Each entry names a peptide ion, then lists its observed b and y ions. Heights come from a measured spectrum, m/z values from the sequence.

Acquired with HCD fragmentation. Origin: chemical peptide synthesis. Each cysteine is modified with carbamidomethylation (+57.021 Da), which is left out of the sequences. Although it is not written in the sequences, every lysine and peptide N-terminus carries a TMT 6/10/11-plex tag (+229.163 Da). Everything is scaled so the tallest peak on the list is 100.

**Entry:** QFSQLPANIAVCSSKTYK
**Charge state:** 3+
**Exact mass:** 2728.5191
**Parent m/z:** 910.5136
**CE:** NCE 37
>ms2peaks
* 120.0811 2.0 <immonium F>
* 358.2288 47.0 <b1>
* 376.2757 33.0 <y1>
* 505.2972 24.0 <b2>
* 539.3391 17.0 <y2>
* 542.8420 6.0 <y5 2+>
* 586.3580 9.0 <y6 2+>
* 592.3292 20.0 <b3>
* 640.3867 19.0 <y3>
* 666.3733 15.0 <y7 2+>
* 715.9075 11.0 <y8 2+>
* 720.3878 81.0 <b4>
* 751.4261 15.0 <y9 2+>
* 807.9681 5.0 <y10 2+>
* 833.4719 100.0 <b5>
* 864.9896 8.0 <y11 2+>
* 949.0345 37.0 <y13 2+>
* 997.6447 6.0 <y4>
* 1001.5618 8.0 <b7>
* 1045.5770 3.0 <b15 2+>
* 1084.6766 5.0 <y5>
* 1113.1218 3.0 <y16 2+>
* 1115.6046 14.0 <b8>
* 1171.7087 10.0 <y6>
* 1186.6560 4.0 <y17 2+>
* 1228.6887 5.0 <b9>
* 1299.7258 4.0 <b10>
* 1331.7394 12.0 <y7>
* 1430.8077 7.0 <y8>
* 1501.8448 8.0 <y9>

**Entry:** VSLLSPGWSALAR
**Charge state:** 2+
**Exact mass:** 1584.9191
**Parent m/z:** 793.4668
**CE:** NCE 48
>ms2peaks
* 175.1190 68.0 <y1>
* 246.1561 12.0 <y2>
* 329.2386 57.0 <b1>
* 359.2401 5.0 <y3>
* 416.2707 100.0 <b2>
* 430.2773 11.0 <y4>
* 517.3093 7.0 <y5>
* 529.3547 61.0 <b3>
* 642.4388 44.0 <b4>
* 703.3886 3.0 <y6>
* 729.4708 37.0 <b5>
* 760.4100 3.0 <y7>
* 857.4628 16.0 <y8>
* 883.5450 14.0 <b7>
* 944.4948 9.0 <y9>
* 1057.5789 7.0 <y10>
* 1170.6630 3.0 <y11>
* 1227.6935 2.0 <b10>
* 1257.6949 9.0 <y12>
* 1411.8147 2.0 <b12>

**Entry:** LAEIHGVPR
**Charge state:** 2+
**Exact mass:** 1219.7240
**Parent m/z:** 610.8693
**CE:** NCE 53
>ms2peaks
* 175.1190 24.0 <y1>
* 272.1717 25.0 <y2>
* 343.2543 29.0 <b1>
* 371.2401 2.0 <y3>
* 397.2421 3.0 <b5 2+>
* 414.2914 33.0 <b2>
* 425.7528 1.0 <b6 2+>
* 428.2616 8.0 <y4>
* 543.3340 100.0 <b3>
* 565.3205 4.0 <y5>
* 656.4180 32.0 <b4>
* 678.4045 4.0 <y6>
* 793.4769 2.0 <b5>
* 878.4843 1.0 <y8>

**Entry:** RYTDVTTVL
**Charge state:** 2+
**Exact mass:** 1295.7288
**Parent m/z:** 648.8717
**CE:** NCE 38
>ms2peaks
* 132.1019 7.0 <y1>
* 231.1703 15.0 <y2>
* 383.2083 100.0 <b4 2+>
* 386.2713 4.0 <b1>
* 432.7425 14.0 <b5 2+>
* 483.2663 40.0 <b6 2+>
* 533.7902 60.0 <b7 2+>
* 583.3243 12.0 <b8 2+>
* 650.3823 1.0 <b3>
* 765.4092 24.0 <b4>
* 864.4777 7.0 <b5>
* 965.5254 8.0 <b6>
* 1066.5730 13.0 <b7>
* 1165.6415 2.0 <b8>

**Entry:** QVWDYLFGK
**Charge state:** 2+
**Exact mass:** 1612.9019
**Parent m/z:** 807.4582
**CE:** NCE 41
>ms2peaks
* 358.2288 100.0 <b1>
* 376.2757 17.0 <y1>
* 433.2972 39.0 <y2>
* 457.2972 51.0 <b2>
* 580.3656 37.0 <y3>
* 643.3765 10.0 <b3>
* 693.4497 17.0 <y4>
* 758.4034 64.0 <b4>
* 856.5130 20.0 <y5>
* 921.4668 21.0 <b5>
* 971.5400 11.0 <y6>
* 1034.5509 10.0 <b6>
* 1157.6193 7.0 <y7>
* 1181.6193 3.0 <b7>
* 1238.6407 1.0 <b8>
* 1256.6876 5.0 <y8>

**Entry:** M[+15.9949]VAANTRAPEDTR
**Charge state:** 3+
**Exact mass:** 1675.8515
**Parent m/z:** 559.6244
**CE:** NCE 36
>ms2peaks
* 175.1190 7.0 <y1>
* 276.1666 100.0 <y2>
* 309.1481 2.0 <y5 2+>
* 377.2056 2.0 <b1>
* 391.1936 2.0 <y3>
* 422.7172 1.0 <y7 2+>
* 476.2740 2.0 <b2>
* 495.2736 2.0 <b7 2+>
* 530.7922 1.0 <b8 2+>
* 547.3112 2.0 <b3>
* 601.2996 1.0 <y11 2+>
* 617.2889 7.0 <y5>
* 643.8398 2.0 <b10 2+>
* 650.8339 4.0 <y12 2+>
* 688.3260 6.0 <y6>
* 701.3533 28.0 <b11 2+>
* 732.3912 1.0 <b5>